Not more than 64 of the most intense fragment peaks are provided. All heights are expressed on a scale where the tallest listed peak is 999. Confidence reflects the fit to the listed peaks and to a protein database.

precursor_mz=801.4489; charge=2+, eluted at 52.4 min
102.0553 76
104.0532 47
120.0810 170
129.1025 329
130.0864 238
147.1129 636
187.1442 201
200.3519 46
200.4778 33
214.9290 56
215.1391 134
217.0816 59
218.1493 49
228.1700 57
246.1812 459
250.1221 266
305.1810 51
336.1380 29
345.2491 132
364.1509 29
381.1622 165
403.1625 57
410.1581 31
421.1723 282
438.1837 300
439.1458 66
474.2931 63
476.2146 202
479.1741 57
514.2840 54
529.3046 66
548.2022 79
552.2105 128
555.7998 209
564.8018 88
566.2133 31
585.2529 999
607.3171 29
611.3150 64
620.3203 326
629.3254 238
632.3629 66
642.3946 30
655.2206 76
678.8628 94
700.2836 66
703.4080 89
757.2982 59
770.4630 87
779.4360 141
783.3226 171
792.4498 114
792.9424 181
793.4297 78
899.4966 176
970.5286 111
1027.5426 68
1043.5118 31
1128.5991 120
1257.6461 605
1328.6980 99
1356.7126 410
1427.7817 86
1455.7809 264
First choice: TLTGRIQEAGTEVVK (secure, 99%)
Modifications: none; Share of listed intensity explained: 58%; From protein: Malate dehydrogenase, mitochondrial (Mdh2, P08249); Measured neutral mass: 1600.883 Da; Order not shown by the fragments: T1-L2, T3-R5, Q7-E8
Fragment annotation: 102.0553 immonium E | 129.1025 y1-H2O | 130.0864 y1-NH3 | 147.1129 y1 | 187.1442 a2 | 215.1391 b2 | 228.1700 y2-H2O | 246.1812 y2 | 345.2491 y3 | 474.2931 y4 | 514.2840 b10++ | 529.3046 b5 | 555.7998 b11-H2O++ | 564.8018 b11++ | 620.3203 b12-H2O++ | 629.3254 b12++ | 632.3629 y6 | 642.3946 b6 | 678.8628 b13++ | 703.4080 y7 | 792.4498 parent-H2O++ | 792.9424 parent-NH3++ | 899.4966 b8 | 970.5286 b9 | 1027.5426 b10 | 1128.5991 b11 | 1257.6461 b12 | 1356.7126 b13 | 1427.7817 a14 | 1455.7809 b14

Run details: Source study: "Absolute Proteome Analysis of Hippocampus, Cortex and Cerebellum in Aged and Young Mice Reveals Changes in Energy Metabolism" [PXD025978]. The analysed material came from Mus musculus. Experimental condition: strain: C57BL/10J; extract: SDS lysate, MED FASP LysC and trypsin digest. Digestion was done with trypsin. Acquired on Q Exactive HF with HCD.